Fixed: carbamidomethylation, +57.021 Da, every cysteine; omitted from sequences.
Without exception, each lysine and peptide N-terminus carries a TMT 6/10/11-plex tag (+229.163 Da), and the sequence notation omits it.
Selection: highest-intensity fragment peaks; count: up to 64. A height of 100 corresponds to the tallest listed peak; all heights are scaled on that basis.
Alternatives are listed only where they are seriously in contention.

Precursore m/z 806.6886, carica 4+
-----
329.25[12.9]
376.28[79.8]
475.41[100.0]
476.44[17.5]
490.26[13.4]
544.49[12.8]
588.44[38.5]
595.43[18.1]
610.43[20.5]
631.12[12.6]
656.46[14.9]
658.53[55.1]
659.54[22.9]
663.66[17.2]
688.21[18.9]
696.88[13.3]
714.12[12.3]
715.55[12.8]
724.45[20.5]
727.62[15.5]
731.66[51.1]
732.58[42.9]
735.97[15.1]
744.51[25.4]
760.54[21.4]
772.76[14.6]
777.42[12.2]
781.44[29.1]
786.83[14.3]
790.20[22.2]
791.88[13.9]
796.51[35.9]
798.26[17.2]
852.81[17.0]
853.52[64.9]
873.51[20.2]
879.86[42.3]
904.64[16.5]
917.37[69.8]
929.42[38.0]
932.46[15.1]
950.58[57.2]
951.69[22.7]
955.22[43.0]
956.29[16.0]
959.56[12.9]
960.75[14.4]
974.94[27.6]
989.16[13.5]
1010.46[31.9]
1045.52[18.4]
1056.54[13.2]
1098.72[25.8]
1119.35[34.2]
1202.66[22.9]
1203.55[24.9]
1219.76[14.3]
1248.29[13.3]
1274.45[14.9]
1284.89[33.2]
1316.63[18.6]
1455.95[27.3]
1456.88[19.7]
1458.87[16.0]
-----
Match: AGWSLEDVDIFEINEAFAAVSAAIVK
Estimated probability: 0.90
Not ruled out: none
Modifications: only the fixed ones
Matched intensity: 34%
Cleavages seen: 12 of 25
Organism: Homo sapiens
Precursor neutral mass: 3222.725 Da
Marked peaks: y1+ +K at 376.28, y2+ +V at 475.41, y3+ +I at 588.44, y4+ +A at 659.54, y13++ at 760.54, y16++ +FEI at 955.22, b5+ at 744.51, b6+ +E at 873.51, b9+ +DVD at 1202.66, b10++ +I at 658.53, b12++ +FE at 796.51, b16++ at 1010.46, b18++ +FA at 1119.35, b3+ or b8++ at 544.49, y2+ isotope at 476.44

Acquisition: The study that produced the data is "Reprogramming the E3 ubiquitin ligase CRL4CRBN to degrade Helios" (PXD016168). The sample was taken from Homo sapiens. Digestion was done with trypsin. Instrument = Orbitrap Fusion Lumos; fragmentation = CID. Fragments were measured at unit resolution, so match them within 0.5 m/z.